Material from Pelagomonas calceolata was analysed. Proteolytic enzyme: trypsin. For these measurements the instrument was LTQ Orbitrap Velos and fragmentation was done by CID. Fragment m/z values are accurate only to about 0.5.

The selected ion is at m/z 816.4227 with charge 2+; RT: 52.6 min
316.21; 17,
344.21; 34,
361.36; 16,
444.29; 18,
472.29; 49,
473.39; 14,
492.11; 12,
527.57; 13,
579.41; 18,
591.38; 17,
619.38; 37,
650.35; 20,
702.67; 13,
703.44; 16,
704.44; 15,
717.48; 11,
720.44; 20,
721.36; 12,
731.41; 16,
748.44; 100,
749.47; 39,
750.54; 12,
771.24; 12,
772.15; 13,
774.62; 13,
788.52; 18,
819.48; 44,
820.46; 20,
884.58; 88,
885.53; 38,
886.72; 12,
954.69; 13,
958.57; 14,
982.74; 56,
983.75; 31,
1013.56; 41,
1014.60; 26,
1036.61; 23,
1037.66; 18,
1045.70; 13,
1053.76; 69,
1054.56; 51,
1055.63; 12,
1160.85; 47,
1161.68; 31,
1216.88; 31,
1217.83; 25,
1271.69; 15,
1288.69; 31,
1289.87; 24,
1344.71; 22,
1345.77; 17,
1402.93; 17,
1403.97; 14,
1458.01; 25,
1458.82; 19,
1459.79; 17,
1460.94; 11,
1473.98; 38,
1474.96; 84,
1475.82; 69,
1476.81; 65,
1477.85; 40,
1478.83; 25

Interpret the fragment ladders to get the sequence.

The precursor appears at m/z 816.4227 with charge 2+; its neutral mass is 1630.831 Da.

From a start of water plus a proton (19.018), the y ions read from the C-terminal end:
y? 579.41: +560.39 = a stretch of undetermined residues
y? 650.35: +70.94 = A
y? 884.58: +234.23 = a gap that may be A + Y, or F + S, or H + P, or M(+15.99) + S (this step gives no order)
y? 1013.56: +128.98 = E
y? 1160.85: +147.29 = F
y? 1288.69: +127.84 = Q
Remainder from the last y ion to MH+: 343.15 = N with the terminal +229.16

b series, reading in from the N-terminus, initial value a proton (1.007):
b1 344.21: +343.20 = N with the terminal +229.16
b2 472.29: +128.08 = Q
b3 619.38: +147.09 = F
b4 748.44: +129.06 = E
b5 819.48: +71.04 = A
b6 982.74: +163.26 = Y
b7 1053.76: +71.02 = A
b8 1216.88: +163.12 = Y
b9 1344.71: +127.83 = Q
From the final b ion to the full peptide (MH+, water subtracted): 269.12 = a gap that may be L/I + R (this step gives no order)

Sequence with mass gaps: (tmt)-NQFEAYAYQ(269.12 Da).

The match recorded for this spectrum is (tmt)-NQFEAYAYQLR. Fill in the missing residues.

LR accounts for the 269.12 gap (calc. 269.185).
Its calculated mass is 1630.831 Da, and the precursor gives 1630.831.

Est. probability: 0.99
Assigned peaks: 748.44 -> b4 | 884.58 -> y7 | 1053.76 -> b7 | 982.74 -> b6 | 472.29 -> b2 | 1160.85 -> y9 | 819.48 -> b5 | 1013.56 -> y8 | 749.47 -> b4 isotope | 885.53 -> y7 isotope | 619.38 -> b3 | 344.21 -> b1 | 1288.69 -> y10 | 1161.68 -> y9 isotope | 1216.88 -> b8 | 983.75 -> b6 isotope | 1014.60 -> y8 isotope | 1217.83 -> b8 isotope | 1289.87 -> y10 isotope | 1036.61 -> b7-NH3 | 1344.71 -> b9 | 720.44 -> a4 | 650.35 -> y5 | 820.46 -> b5 isotope | 444.29 -> a2 | 1037.66 -> b7-NH3 isotope | 579.41 -> y4 | 591.38 -> a3 | 316.21 -> a1 | 1345.77 -> b9 isotope | 731.41 -> b4-NH3 | 1271.69 -> y10-NH3 | 473.39 -> b2 isotope